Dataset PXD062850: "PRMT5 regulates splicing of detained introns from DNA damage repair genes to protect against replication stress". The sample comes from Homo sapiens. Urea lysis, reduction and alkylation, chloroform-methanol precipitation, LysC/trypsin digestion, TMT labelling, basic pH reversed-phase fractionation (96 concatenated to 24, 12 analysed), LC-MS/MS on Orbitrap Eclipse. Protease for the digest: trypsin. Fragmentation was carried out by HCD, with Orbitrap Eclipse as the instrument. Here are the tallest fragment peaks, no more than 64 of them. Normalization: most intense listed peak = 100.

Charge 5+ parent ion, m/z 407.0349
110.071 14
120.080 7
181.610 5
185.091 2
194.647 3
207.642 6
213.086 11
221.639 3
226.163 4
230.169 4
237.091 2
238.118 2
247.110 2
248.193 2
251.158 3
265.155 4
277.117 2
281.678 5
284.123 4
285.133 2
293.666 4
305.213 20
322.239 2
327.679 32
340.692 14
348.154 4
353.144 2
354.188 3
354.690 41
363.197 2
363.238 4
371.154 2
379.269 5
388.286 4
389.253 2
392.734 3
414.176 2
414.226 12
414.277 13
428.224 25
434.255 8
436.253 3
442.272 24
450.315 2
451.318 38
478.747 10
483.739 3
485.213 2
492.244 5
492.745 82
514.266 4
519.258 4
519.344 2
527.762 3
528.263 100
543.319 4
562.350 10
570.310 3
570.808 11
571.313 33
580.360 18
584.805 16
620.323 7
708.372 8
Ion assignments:
  451.318 y1 +K(tmtpro)
  226.163 y1(2+)
  580.360 y2 +E
  434.255 b1 +(tmtpro)-E
  571.313 b2 +H
  708.372 b3 +H
  354.690 b3(2+)
  428.224 b4(2+) +F
  492.745 b5(2+) +E
  528.263 b6(2+) +A
  584.805 b7(2+) +I
  620.323 b8(2+) +A
  562.350 y2-H2O
  281.678 y2-H2O(2+)
  483.739 b5-H2O(2+)
  519.258 b6-H2O(2+)
  543.319 a2
  277.117 int FE
  285.133 int HF
  348.154 int FEA
  414.176 int HFE
  485.213 int HFEA
  110.071 imm. H
  120.080 imm. F
  305.213 intact tag
Rank 1: (tmtpro)-EHHFEAIALVEK(tmtpro)
Estimated confidence: 99%
Modifications: a TMTpro tag on the N-terminus and a TMTpro tag on K12
Formula: C81[13C]14H149N19[15N]4O25
Calculated mass: 2030.1446 Da
Error: -3.2 ppm
Matched intensity: 67%
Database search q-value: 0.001
From protein: Aflatoxin B1 aldehyde reductase member 2 (AKR7A2, O43488)
Location: 267-278
Protein's organism: Homo sapiens
Measured neutral mass: 2030.138 Da
Order taken from the database: L9-V10